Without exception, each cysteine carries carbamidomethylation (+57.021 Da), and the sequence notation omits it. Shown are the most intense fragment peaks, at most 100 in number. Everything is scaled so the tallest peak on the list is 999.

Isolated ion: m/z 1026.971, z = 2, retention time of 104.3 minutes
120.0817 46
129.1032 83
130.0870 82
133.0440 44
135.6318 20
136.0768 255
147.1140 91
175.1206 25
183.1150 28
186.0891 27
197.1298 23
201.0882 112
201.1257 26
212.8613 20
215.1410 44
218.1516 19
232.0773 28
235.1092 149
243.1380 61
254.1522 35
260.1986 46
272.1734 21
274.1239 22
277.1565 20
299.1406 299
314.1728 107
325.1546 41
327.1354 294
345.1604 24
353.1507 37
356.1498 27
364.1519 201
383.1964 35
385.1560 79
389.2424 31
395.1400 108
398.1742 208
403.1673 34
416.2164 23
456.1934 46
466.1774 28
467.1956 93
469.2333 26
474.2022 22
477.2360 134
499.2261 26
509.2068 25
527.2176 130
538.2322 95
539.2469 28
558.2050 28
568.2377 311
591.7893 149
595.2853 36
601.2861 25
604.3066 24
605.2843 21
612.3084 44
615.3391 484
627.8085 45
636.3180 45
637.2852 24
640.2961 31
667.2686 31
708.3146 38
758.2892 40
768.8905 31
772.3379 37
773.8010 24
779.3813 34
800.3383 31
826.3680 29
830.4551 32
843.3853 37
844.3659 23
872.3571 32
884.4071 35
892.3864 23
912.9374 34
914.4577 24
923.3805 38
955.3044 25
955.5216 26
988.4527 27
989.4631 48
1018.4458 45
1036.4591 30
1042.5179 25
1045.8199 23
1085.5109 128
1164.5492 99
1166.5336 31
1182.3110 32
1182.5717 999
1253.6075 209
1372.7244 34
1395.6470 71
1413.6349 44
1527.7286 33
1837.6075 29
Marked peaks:
147.1140  y1
260.1986  y2
389.2424  y3
615.3391  y5
1085.5109  y10
1182.5717  y11
591.7893  y11++
1253.6075  y12
1413.6349  y13
327.1354  b2
398.1742  b3
527.2176  b4
640.2961  b5
800.3383  b6
129.1032  y1-H2O
130.0870  y1-NH3
509.2068  b4-H2O
299.1406  a2
612.3084  a5
772.3379  a6
201.0882  int. AE
215.1410  int. EL-CO
232.0773  int. CA
235.1092  int. YA
243.1380  int. EL
274.1239  int. LC
314.1728  int. AEL
345.1604  int. LCA
356.1498  int. PEQ[+0.9840]
364.1519  int. YAE
385.1560  int. ELC-H2O
403.1673  int. ELC
469.2333  int. PEQ[+0.9840]L
474.2022  int. AELC
477.2360  int. YAEL
568.2377  int. PPGNSD
133.0440  C(cam) immonium
136.0768  Y immonium
Top candidate: YYAELCAPPGNSDPEQ[+0.9840]LK (very strong)
Modifications: deamidation on Q16
Protein match: Phosphopentomutase (PGM2, Q96G03)
Position in protein: 568-585
Taxon: Homo sapiens
Measured neutral mass: 2051.927 Da

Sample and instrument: Source organism: Homo sapiens. The sample: method: Q Exactive, LC-MS/MS. The protease used was trypsin. Peptides were fragmented with HCD.